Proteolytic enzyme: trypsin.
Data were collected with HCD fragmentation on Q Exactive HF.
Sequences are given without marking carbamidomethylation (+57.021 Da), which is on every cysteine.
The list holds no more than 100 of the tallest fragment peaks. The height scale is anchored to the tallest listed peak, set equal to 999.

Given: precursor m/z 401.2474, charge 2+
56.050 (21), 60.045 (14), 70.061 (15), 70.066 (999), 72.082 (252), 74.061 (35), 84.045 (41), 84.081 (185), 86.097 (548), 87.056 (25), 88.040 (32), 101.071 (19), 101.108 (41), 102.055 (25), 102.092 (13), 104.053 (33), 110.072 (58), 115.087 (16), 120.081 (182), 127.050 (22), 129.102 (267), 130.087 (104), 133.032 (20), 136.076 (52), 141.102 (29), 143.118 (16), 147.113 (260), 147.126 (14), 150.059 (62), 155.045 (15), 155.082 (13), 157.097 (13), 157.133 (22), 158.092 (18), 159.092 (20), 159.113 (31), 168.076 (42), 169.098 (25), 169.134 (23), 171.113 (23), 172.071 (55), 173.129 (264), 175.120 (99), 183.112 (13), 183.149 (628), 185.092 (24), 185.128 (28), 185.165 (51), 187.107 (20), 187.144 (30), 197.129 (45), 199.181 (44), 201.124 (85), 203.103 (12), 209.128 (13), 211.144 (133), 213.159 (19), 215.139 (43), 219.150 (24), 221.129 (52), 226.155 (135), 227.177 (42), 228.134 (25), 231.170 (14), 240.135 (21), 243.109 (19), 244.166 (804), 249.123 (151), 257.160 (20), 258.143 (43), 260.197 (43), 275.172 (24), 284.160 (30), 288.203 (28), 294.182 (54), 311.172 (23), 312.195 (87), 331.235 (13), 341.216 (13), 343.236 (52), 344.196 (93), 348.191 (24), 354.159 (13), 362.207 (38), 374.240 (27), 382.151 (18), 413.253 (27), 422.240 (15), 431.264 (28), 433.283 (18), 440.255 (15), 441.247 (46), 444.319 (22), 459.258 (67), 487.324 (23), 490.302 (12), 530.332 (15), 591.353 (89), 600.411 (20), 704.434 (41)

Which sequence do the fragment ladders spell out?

The precursor appears at m/z 401.2474 with charge 2+; its neutral mass is 800.480 Da.

Start at 19.018 (water plus a proton) and follow the y series from the C-terminus:
y1 147.113: +128.095 = K
y2 244.166: +97.053 = P
y3 343.236: +99.070 = V
y4 490.302: +147.066 = F
y5 591.353: +101.051 = T
y6 704.434: +113.081 = L/I
Gap between the last y ion and the whole peptide (MH+): 97.05 = P

b series read N-terminus first; origin at a proton (1.007):
b2 211.144: +210.137 = a gap (could be L/I + P, in either order)
b3 312.195: +101.051 = T
b4 459.258: +147.063 = F
Taking water and the last b ion from MH+ leaves 324.22 = a gap, not read here

The matched peptide is PITFVPK, calculated mass 800.480 Da. The steps do not tell L from I, so the letters chosen there are not shown by the ladders.

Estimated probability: 99%
What each peak is:
m/z 147.113: y1 +K
m/z 244.166: y2 +P
m/z 343.236: y3 +V
m/z 490.302: y4 +F
m/z 591.353: y5 +T
m/z 704.434: y6 +I
m/z 211.144: b2 +PI
m/z 312.195: b3 +T
m/z 459.258: b4 +F
m/z 129.102: y1-H2O
m/z 130.087: y1-NH3
m/z 226.155: y2-H2O
m/z 294.182: b3-H2O
m/z 441.247: b4-H2O
m/z 183.149: a2
m/z 431.264: a4
m/z 169.134: VP-CO internal
m/z 187.144: IT-CO internal
m/z 197.129: VP internal
m/z 215.139: IT internal
m/z 221.129: TF-CO internal
m/z 249.123: TF internal
m/z 344.196: FVP internal
m/z 348.191: TFV internal
m/z 362.207: ITF internal
m/z 70.066: Imm-P
m/z 72.082: Imm-V
m/z 74.061: Imm-T
m/z 84.081: Imm-K-NH3
m/z 86.097: Imm-L/I
m/z 101.108: Imm-K
m/z 120.081: Imm-F